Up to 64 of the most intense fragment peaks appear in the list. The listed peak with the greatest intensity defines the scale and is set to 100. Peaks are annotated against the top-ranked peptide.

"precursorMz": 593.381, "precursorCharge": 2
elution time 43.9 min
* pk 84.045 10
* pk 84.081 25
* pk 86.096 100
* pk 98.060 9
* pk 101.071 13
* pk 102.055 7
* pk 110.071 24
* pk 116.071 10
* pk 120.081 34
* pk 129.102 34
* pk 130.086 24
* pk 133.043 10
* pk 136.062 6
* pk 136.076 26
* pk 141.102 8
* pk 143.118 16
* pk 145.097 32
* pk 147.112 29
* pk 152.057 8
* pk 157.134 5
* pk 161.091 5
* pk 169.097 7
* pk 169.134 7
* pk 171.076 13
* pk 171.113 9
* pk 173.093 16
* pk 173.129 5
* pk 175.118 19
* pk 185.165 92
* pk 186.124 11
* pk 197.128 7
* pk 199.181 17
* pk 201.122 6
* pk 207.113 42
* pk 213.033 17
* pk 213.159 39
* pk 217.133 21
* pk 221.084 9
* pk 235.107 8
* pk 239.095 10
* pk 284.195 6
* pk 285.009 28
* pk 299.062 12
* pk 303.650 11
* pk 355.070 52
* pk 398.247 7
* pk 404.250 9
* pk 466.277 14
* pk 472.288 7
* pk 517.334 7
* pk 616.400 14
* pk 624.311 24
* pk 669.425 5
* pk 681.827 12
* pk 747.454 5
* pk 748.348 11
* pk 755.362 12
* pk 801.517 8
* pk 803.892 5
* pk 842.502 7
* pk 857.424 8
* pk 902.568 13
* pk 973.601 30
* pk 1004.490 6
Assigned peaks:
y1 +K 147.112
y4 +GTV 404.250
y5 +L 517.334
y6 +V 616.400
y7 +K[+57.0215] 801.517
y8 +T 902.568
y9 +A 973.601
b2 +VI 213.159
b3 +A 284.195
b6 +TK[+57.0215]V 669.425
y1-H2O 129.102
y1-NH3 130.086
a2 185.165
immonium K-NH3 84.081
immonium L/I 86.096
Top hit: VIATK[+57.0215]VLGTVK (45%); else VLATK[+57.0215]VLGTVK (45%)
Leucine and isoleucine cannot be told apart here.
Observed mass: 1184.747 Da

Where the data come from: Species listed for the study: Caenorhabditis elegans and Homo sapiens. Peptides were produced with trypsin as the protease. The peptide ions were fragmented by HCD; the mass spectrometer was Q Exactive HF.